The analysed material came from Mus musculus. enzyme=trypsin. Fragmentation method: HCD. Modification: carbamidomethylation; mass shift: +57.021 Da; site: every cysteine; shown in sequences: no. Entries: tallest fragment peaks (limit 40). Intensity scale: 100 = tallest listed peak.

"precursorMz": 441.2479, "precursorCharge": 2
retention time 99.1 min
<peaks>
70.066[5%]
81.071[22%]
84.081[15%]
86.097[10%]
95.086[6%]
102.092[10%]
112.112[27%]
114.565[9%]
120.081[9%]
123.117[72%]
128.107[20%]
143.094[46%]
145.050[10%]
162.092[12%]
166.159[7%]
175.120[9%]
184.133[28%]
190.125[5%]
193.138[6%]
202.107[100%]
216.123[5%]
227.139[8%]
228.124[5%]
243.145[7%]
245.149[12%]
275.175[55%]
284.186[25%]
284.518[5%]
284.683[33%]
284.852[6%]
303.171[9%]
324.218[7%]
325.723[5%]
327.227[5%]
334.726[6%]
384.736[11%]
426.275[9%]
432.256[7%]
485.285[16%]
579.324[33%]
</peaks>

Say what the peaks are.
{"a2": 275.175, "y5": 579.324, "a1": 128.107, "immonium L/I": 86.097, "b2": 303.171, "y1": 175.120, "immonium F": 120.081, "y4": 432.256}

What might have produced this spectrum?
[Acetyl]-IFFLSGR
Posterior probability: 98%
Could also be: none in contention

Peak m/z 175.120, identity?
The ion at m/z 175.120 is y1, corresponding to the last residue (R), charge 1+.

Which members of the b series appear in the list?
b2.

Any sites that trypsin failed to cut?
It has none.